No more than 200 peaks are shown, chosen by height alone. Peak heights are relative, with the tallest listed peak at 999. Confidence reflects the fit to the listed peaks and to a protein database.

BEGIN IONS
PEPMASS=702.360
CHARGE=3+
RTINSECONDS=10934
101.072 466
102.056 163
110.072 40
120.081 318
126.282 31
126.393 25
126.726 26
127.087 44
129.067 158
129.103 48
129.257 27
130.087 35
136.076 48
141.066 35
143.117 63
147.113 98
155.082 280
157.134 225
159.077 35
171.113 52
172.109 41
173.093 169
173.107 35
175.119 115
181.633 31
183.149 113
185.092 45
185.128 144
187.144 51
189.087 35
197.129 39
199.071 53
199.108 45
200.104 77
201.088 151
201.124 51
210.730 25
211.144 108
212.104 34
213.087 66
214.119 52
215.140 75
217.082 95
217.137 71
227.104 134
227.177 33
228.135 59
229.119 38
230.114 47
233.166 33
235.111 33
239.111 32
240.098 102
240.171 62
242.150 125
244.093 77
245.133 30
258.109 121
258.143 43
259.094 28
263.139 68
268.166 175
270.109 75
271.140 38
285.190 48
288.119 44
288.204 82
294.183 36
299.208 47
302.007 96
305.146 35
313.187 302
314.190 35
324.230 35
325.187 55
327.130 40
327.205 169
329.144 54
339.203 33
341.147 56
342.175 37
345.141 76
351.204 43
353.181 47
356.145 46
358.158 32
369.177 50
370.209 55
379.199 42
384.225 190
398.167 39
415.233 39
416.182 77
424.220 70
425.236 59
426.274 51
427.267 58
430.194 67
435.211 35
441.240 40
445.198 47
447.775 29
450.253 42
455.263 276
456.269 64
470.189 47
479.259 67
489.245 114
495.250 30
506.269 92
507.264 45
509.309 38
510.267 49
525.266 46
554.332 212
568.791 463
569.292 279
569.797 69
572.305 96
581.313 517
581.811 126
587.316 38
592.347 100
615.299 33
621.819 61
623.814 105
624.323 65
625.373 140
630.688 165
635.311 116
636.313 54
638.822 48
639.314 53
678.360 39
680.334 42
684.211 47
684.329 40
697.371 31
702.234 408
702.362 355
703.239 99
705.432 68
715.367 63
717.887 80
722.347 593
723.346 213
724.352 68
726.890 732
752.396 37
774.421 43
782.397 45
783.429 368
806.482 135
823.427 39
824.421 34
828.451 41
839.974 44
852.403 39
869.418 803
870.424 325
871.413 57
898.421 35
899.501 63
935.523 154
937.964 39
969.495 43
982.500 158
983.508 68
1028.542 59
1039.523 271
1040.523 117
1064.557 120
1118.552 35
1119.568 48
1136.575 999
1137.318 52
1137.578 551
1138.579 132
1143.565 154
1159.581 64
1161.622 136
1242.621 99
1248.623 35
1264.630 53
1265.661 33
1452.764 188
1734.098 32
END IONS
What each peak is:
y1 +R: 175.119
y2 +L: 288.204
y3 +W(diox): 506.269
y4 +E: 635.311
y5 +S: 722.347
y6 +F: 869.418
y6^2: 435.211
y7 +L: 982.500
y8 +G: 1039.523
y9 +P: 1136.575
y9^2: 568.791
y10 +Q: 1264.630
b2 +AL: 185.128
b3 +Q: 313.187
b4 +A: 384.225
b5 +A: 455.263
b6 +V: 554.332
b7 +A: 625.373
b10 +SEQ: 969.495
y3-NH3: 489.245
y9-H2O: 1118.552
y10-H2O^2: 623.814
b9-H2O: 823.427
b15-H2O: 1452.764
a2: 157.134
a3: 285.190
a5: 427.267
prec^3: 702.362
internal PG-CO: 127.087
internal AS-H2O: 141.066
internal AV-CO: 143.117
internal PG: 155.082
internal AS: 159.077
internal AV: 171.113
internal QA-CO: 172.109
internal SE-CO: 189.087
internal SE-H2O: 199.071
internal QA: 200.104
internal SE: 217.082
internal EQ-CO: 230.114
internal EQ-H2O: 240.098
internal LQ: 242.150
internal EQ: 258.109
internal VAS: 258.143
internal PGL: 268.166
internal ASE-H2O: 270.109
internal QAA: 271.140
internal ASE: 288.119
internal SEQ-H2O: 327.130
internal SEQ: 345.141
internal QAAV: 370.209
internal PGLF: 415.233
internal ASEQ: 416.182
Imm-Q: 101.072
Imm-E: 102.056
Imm-F: 120.081
b3 13C: 314.190
b5 13C: 456.269
y9^2 13C: 569.292
y9^2 13C2: 569.797
y4 13C: 636.313
y5 13C: 723.346
y5 13C2: 724.352
y6 13C: 870.424
y7 13C: 983.508
y8 13C: 1040.523
y9 13C: 1137.578
y9 13C2: 1138.579
Rank 1: ALQAAVASEQPGLFSEW(diox)LR - 0.90
Modified residues: dioxidation on W17
Chemical formula: C94H145N25O30
Theoretical neutral mass: 2104.0589 Da
Intensity explained: 55%
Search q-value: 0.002
Precursor neutral mass: 2104.058 Da
Stretches of unproven order: A1-L2, S8-E9

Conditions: Sampled organism(s): Homo sapiens. Recorded for this sample: run type: pooled QC; method: Q Exactive HF-X, label-free data-dependent acquisition, unfractionated. The digestion used trypsin. Fragmentation: HCD.